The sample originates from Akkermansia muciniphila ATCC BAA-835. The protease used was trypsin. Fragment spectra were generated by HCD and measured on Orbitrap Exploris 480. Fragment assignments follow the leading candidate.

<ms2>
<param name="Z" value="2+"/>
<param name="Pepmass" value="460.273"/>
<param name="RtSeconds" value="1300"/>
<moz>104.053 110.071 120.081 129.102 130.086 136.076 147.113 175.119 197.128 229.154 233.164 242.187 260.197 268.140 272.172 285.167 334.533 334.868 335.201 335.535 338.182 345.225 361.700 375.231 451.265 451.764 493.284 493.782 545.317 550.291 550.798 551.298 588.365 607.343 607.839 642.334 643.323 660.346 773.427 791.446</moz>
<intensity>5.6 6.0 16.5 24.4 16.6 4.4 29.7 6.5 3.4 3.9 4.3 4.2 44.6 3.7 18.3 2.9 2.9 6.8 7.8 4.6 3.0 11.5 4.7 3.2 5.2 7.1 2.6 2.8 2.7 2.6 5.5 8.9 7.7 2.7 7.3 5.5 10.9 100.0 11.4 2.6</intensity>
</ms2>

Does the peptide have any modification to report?
None.

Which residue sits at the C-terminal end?
K (lysine).

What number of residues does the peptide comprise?
Residue count: 7.

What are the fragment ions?
660.346 = b5 | 260.197 = y2 | 147.113 = y1 | 129.102 = y1-H2O | 130.086 = y1-NH3 | 120.081 = imm. F | 773.427 = b6 | 643.323 = b5-NH3 | 642.334 = b5-H2O | 451.265 = precursor-H2O^2 | 242.187 = y2-H2O | 268.140 = b2-NH3 | 285.167 = b2 | 545.317 = b4

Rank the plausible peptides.
QRLFDLK (98%)

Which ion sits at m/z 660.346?
m/z 660.346 is identified as b5, representing the first 5 residues (QRLFD), charge 1+.

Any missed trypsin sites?
Cleavage did not occur after R2; the total is 1.

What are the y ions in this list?
y1 and y2.